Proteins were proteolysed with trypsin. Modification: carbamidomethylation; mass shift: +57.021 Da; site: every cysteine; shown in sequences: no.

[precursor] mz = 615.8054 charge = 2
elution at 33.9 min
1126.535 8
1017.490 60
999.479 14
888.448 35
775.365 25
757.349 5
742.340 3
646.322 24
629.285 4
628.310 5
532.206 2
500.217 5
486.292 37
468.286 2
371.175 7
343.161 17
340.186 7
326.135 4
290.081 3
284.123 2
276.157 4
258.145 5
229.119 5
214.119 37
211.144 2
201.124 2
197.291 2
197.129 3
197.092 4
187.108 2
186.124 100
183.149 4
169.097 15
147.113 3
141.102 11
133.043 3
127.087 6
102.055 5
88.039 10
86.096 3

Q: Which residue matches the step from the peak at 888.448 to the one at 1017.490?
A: It works out to 129.042, which fits glutamate (E) (residue mass 129.043).

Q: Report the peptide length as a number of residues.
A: Length: 10 residues.

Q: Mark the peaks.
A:
147.113	y1+
276.157	y2+
486.292	y4+
646.322	y5+
775.365	y6+
888.448	y7+
1017.490	y8+
214.119	b2+
343.161	b3+
258.145	y2-H2O+
468.286	y4-H2O+
628.310	y5-H2O+
757.349	y6-H2O+
999.479	y8-H2O+
197.092	b2-NH3+
326.135	b3-NH3+
186.124	a2+
183.149	internal PI-CO
201.124	internal VE-CO
211.144	internal PI
229.119	internal VE
290.081	internal EC
340.186	internal PIE
371.175	internal CPI
500.217	internal LECP
532.206	internal ELEC
86.096	Imm-L/I
102.055	Imm-E
133.043	Imm-C(cam)

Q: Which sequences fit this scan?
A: NVELECPIEK
Posterior probability: 99%

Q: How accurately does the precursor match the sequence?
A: m/z calculated: 615.8054. Resulting error: 0.0 ppm.

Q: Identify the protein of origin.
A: Phosphatidylglycerol/phosphatidylinositol transfer protein (SMACR_01756, A0A8S9A4E4), residues 114 to 123.